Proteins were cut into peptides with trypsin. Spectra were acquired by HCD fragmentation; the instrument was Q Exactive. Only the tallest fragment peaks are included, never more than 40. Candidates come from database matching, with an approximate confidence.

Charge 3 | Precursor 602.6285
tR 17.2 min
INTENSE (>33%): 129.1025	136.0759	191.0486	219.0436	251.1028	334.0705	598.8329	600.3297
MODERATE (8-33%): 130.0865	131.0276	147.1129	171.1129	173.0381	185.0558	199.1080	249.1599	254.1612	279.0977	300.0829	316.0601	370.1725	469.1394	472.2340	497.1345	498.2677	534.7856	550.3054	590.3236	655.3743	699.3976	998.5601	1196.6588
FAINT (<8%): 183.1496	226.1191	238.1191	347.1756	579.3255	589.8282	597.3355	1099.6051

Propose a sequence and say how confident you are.
DCDYLPTGNKVPRPCK [high]

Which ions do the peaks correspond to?
147.1129 -> y1, 347.1756 -> y3, 600.3297 -> y5, 699.3976 -> y6, 998.5601 -> y9, 1099.6051 -> y10, 550.3054 -> y10++, 1196.6588 -> y11, 598.8329 -> y11++, 655.3743 -> y12++, 219.0436 -> b2, 334.0705 -> b3, 497.1345 -> b4, 129.1025 -> y1-H2O, 130.0865 -> y1-NH3, 589.8282 -> y11-H2O++, 590.3236 -> y11-NH3++, 316.0601 -> b3-H2O, 191.0486 -> a2, 469.1394 -> a4, 171.1129 -> int. PT-CO, 199.1080 -> int. PT, 251.1028 -> int. DY-CO, 254.1612 -> int. PR, 279.0977 -> int. DY, 370.1725 -> int. PTGN, 498.2677 -> int. PTGNK, 597.3355 -> int. PTGNKV, 136.0759 -> immonium Y

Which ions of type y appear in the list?
y1, y3, y5, y6, y9, y10, y11 and y12.